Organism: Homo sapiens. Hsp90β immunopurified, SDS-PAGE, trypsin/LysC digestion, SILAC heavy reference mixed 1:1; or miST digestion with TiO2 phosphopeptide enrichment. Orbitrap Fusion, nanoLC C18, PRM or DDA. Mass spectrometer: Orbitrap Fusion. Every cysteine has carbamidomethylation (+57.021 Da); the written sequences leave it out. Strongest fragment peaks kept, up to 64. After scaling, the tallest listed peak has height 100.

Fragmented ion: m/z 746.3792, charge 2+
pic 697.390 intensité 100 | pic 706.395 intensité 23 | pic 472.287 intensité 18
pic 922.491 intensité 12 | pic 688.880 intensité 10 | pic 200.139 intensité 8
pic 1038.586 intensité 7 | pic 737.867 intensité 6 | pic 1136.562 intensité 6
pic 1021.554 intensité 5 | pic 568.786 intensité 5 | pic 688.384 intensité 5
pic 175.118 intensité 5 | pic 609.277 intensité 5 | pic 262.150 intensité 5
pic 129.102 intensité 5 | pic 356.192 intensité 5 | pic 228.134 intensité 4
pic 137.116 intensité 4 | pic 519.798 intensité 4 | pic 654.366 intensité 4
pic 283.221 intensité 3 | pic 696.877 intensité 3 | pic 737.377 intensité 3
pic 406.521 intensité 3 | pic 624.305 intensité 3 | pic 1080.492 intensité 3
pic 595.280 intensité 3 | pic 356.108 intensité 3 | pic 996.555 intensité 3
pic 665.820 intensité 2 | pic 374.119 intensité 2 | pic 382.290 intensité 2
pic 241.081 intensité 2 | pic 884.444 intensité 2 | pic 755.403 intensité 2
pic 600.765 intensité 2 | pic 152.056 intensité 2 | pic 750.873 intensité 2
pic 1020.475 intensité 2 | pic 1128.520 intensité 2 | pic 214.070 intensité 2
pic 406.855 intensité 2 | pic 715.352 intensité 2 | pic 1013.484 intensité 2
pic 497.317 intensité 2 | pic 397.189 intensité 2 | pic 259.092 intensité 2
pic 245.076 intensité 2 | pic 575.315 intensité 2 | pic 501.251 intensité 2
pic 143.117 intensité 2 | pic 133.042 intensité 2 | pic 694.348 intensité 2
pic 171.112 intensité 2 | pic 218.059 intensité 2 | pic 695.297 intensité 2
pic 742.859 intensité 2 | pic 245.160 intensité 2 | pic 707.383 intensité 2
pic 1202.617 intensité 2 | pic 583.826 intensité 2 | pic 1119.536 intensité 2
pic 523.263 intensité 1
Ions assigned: 175.118 y1, 262.150 y2, 472.287 y4, 1136.562 y9, 568.786 y9++, 228.134 b2, 356.192 b3, 1020.475 b8, 1038.586 y9-H3PO4, 1119.536 y9-NH3, 519.798 y9-H3PO4++, 583.826 y10-H3PO4++, 624.305 y10-NH3++, 922.491 b8-H3PO4, 200.139 a2, 737.377 p-H2O++, 737.867 p-NH3++
Peptide call: NLQPLMRS(+79.97)PISR - 99%
Chemical formula: C60H107N20O20PS
Calculated mass: 1490.7429 Da
Protein match: E3 ubiquitin-protein ligase RBBP6 (RBBP6, Q7Z6E9)
Protein positions: 353-364
Protein's organism: Homo sapiens
Precursor neutral mass: 1490.744 Da